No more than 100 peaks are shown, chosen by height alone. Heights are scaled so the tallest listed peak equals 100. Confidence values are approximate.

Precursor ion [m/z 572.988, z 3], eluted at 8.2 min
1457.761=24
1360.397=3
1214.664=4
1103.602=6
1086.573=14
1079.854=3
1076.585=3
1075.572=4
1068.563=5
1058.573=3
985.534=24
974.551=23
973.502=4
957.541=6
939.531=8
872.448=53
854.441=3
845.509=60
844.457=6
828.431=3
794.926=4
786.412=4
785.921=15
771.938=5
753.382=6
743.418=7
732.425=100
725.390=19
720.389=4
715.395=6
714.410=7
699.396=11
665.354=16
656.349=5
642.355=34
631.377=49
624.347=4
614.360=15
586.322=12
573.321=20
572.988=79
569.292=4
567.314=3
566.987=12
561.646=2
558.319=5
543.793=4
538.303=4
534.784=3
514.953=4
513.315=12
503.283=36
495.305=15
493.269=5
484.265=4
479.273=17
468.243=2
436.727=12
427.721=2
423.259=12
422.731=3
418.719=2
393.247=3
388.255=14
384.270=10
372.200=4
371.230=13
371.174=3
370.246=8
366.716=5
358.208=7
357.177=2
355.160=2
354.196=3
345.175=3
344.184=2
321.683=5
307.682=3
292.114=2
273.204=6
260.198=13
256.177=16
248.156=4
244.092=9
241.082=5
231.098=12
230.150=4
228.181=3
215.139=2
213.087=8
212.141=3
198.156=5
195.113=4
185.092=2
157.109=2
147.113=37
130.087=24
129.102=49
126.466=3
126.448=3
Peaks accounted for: 129.102 = y1-H2O, 130.087 = y1-NH3, 147.113 = y1, 228.181 = a2, 248.156 = b5-H2O^2+, 256.177 = b2, 260.198 = y2, 321.683 = b6^2+, 357.177 = NLE internal, 422.731 = y7-H2O^2+, 495.305 = b5-H2O, 513.315 = b5, 538.303 = y9^2+, 566.987 = precursor-H2O^3+, 567.314 = precursor-NH3^3+, 572.988 = precursor^3+, 573.321 = precursor^3+ isotope, 614.360 = a6, 624.347 = b6-H2O, 642.355 = b6, 720.389 = b13-H2O^2+, 785.921 = b14^2+, 844.457 = y7-H2O, 1058.573 = y9-NH3, 1457.761 = b13
Proposed sequence: RVISGEVNLERM[+15.9949]GIK (very likely)
Formula: C72H129N23O23S
Intensity explained: 35%
Cleavages seen: 5 of 14
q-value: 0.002
Source protein: RING-type domain-containing protein (SMACR_00335, A0A8S9A1F3)
Taxon: Sordaria macrospora
Neutral mass: 1715.942 Da
Order not fixed by the main ion series: R1-V2, I3-G5, V7-G13

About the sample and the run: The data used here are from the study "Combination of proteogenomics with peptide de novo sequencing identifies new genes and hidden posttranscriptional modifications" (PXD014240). The material is from Sordaria macrospora. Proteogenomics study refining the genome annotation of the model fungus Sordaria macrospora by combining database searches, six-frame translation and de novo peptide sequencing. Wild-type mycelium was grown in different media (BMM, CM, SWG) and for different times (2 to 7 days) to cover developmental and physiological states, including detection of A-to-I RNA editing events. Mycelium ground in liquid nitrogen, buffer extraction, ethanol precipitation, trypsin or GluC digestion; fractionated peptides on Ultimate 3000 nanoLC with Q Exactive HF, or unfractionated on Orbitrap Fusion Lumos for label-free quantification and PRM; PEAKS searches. Conditions of this sample: strain: R19027 (wild type); genotype: wild type; genome: PRJNA391581; material: mycelium; time: 7 days; medium: BMM liquid medium; method: trypsin digestion, pH 8. Digested with trypsin.